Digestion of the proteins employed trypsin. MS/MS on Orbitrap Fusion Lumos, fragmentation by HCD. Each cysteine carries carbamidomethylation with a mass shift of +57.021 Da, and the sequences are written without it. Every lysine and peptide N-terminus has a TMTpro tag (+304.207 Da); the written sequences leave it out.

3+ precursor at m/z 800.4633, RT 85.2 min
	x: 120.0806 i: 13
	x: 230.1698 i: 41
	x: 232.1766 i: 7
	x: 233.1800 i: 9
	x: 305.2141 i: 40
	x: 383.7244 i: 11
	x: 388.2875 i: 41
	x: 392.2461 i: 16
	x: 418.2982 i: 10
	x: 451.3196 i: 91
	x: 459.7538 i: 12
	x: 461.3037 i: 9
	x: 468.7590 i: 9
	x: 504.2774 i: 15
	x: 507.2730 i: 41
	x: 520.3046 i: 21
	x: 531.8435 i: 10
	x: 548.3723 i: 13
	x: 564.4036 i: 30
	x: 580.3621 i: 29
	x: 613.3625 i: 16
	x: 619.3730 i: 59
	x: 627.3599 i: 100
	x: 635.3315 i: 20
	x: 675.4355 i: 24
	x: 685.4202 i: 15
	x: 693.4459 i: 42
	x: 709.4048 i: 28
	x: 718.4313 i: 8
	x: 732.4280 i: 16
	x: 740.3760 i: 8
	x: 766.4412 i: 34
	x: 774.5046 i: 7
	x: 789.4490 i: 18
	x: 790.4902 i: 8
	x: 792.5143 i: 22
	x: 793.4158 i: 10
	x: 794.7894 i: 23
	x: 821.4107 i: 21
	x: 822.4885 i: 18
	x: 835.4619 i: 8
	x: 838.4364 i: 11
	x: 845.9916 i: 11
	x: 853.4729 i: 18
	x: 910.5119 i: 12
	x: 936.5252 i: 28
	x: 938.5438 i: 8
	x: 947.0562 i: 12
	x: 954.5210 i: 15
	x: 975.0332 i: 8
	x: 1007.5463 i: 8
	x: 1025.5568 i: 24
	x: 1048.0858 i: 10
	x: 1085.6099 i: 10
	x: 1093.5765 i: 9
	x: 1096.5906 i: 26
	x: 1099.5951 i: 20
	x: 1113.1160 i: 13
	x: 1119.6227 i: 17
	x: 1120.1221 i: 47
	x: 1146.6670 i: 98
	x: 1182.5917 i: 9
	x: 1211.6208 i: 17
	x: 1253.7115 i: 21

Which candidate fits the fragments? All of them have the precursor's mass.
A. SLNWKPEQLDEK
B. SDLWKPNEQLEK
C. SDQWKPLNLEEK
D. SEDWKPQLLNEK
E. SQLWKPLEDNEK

Choose C, SDQWKPLNLEEK. Matching the b and y ions to the spectrum gives 8 for A, 8 for B, 18 for C, 5 for D and 6 for E.

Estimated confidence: 99%
Labelled peaks: 451.32 [y1], 580.36 [y2], 709.40 [y3], 822.49 [y4], 936.53 [y5], 1146.67 [y7], 947.06 [y10^2+], 392.25 [b1], 507.27 [b2], 635.33 [b3], 821.41 [b4], 1253.71 [b5], 627.36 [b5^2+], 732.43 [b7^2+], 789.45 [b8^2+], 845.99 [b9^2+], 910.51 [b10^2+], 975.03 [b11^2+], 938.54 [y10-17^2+], 793.42 [a4], 794.79 [p-17^3+], 305.21 [whole tag]